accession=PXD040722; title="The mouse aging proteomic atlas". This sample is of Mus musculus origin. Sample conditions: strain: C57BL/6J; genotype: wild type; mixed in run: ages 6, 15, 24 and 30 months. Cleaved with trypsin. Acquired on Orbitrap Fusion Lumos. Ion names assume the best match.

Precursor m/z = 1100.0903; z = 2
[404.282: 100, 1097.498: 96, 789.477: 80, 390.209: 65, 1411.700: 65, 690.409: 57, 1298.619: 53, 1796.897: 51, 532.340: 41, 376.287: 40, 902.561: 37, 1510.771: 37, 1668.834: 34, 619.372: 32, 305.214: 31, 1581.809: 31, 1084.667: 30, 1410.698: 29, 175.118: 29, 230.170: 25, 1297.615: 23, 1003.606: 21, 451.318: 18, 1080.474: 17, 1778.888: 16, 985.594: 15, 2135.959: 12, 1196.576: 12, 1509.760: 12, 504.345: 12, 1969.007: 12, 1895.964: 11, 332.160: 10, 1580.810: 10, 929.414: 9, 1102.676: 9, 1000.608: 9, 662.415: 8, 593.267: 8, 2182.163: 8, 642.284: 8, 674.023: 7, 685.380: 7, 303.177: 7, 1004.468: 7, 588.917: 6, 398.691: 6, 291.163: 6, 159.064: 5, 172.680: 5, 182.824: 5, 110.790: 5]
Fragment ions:
y1: 175.118
y2: 303.177
cleaved tag: 305.214
int. PAY: 332.160
a1: 376.287
y3: 390.209
b1: 404.282
a2: 504.345
b2: 532.340
int. PAYFN: 593.267
b3: 619.372
a4: 662.415
b4: 690.409
b5: 789.477
b6: 902.561
y7: 929.414
b7-H2O: 985.594
b7: 1003.606
y9-NH3: 1080.474
b8-H2O: 1084.667
y9: 1097.498
b8: 1102.676
y10: 1196.576
y11: 1297.615
y12: 1410.698
y13: 1509.760
y14: 1580.810
Rank 1: [TMTpro]-VQSAVITVPAYFNDSQR
Estimated probability: 99%
Mods: a TMTpro tag on the N-terminus | Calculated mass: 2198.1656 Da | Precursor error: +0.2 ppm | Cleavages seen: 12 of 16 | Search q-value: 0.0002 | Order taken from the database: P9-A10, Y11-D14